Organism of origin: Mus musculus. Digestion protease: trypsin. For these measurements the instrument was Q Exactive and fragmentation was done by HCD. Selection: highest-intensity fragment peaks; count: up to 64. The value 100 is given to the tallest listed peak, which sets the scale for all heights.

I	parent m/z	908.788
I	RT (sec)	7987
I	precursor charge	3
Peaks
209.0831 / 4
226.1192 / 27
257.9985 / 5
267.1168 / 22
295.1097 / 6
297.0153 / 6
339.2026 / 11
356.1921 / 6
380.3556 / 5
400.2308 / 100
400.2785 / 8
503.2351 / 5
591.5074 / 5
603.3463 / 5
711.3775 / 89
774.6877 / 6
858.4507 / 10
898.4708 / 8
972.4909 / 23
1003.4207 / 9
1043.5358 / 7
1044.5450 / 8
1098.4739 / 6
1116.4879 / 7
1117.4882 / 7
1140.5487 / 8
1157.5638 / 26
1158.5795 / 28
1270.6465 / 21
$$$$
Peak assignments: y3 at 400.2308; y6 at 711.3775; y6(2+) at 356.1921; y7 at 858.4507; y8 at 972.4909; y9 at 1043.5358; y10 at 1157.5638; y11 at 1270.6465; b2 at 295.1097; b8 at 1003.4207; b9 at 1116.4879; y10-17 at 1140.5487; b9-18 at 1098.4739; a2 at 267.1168; PQ internal at 226.1192; LPQ internal at 339.2026; y9+i at 1044.5450; b9+i at 1117.4882
Possible sequences: {"MYSYVTEELPQLINANFPVDPQR": 0.90}
Modified residues: none; Chemical formula: C123H186N30O38S; Backbone bonds with an ion: 10 of 22; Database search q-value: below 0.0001; Organism: Mus musculus; Precursor neutral mass: 2723.342 Da; Order not fixed by the main ion series: M1-Y2, S3-E8, P10-L12, P18-D20, P21-R23